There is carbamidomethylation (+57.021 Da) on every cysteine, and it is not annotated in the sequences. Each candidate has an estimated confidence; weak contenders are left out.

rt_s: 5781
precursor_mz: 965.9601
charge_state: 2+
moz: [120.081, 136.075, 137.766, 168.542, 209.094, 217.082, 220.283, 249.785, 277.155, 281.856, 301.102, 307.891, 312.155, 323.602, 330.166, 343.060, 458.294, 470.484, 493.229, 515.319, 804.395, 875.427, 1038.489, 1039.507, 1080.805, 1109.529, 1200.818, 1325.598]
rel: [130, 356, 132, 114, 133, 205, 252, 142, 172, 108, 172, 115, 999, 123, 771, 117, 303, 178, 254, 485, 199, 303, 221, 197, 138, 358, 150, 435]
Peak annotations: 136.075: imm Y | 217.082: b_2 | 277.155: int. LY | 312.155: b_3-H2O | 330.166: b_3 | 458.294: y_4 | 493.229: b_4 | 515.319: y_5 | 804.395: y_7 | 875.427: y_8 | 1038.489: y_9 | 1109.529: y_10 | 1325.598: y_12
Matches:
1) DTLYISEAYACEGPTLK, 0.99
PTMs: only the fixed ones; Molecular formula: C85H131N19O30S; Monoisotopic mass: 1929.9030 Da; Mass error: +1.4 ppm; Share of listed intensity explained: 70%; Bonds covered: 10 of 16; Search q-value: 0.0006; Residues the ladder does not order: D1-T2, S6-E7, C11-E12, P14-K17

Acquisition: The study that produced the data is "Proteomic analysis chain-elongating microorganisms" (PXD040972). Sample details: organism: Clostridium kluyveri-dominated enrichment culture; material: cell pellet; medium: mineral medium. Peptides were produced with trypsin as the protease. The measurements used Q Exactive as the mass spectrometer and HCD for fragmentation.